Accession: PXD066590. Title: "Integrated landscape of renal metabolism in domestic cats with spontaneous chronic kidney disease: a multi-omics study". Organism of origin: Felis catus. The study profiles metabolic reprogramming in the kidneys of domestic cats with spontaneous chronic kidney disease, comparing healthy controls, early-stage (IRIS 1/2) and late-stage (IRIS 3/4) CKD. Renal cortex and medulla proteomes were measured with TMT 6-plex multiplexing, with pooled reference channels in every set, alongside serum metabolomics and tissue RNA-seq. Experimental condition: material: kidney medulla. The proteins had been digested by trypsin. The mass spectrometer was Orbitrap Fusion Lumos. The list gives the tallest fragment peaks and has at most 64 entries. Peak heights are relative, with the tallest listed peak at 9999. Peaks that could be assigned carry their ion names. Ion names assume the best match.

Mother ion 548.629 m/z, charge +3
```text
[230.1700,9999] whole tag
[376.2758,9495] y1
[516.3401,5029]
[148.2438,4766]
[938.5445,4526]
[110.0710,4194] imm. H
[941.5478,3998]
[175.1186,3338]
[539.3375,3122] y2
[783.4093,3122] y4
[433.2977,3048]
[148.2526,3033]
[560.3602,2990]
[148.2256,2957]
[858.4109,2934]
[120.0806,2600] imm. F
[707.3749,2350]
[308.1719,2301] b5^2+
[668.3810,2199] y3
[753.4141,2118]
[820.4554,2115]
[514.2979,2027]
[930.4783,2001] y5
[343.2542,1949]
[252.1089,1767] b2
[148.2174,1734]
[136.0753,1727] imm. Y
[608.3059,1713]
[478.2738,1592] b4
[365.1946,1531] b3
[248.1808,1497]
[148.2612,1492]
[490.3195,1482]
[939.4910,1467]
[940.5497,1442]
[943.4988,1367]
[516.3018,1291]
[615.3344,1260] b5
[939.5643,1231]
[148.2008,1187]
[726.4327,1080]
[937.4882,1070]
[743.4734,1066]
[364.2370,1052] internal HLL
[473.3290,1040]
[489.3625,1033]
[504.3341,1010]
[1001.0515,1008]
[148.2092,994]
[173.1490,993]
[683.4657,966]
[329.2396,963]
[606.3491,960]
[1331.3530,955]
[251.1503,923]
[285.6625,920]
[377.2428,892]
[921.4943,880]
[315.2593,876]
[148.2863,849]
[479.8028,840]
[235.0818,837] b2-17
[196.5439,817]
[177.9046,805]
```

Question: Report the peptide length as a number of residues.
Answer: It contains 11 residues.

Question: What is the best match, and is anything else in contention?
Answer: NHLLHVFDEYK(tmt)
Probability: 0.99

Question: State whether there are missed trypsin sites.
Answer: No missed sites.

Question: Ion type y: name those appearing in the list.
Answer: y1, y2, y3, y4 and y5.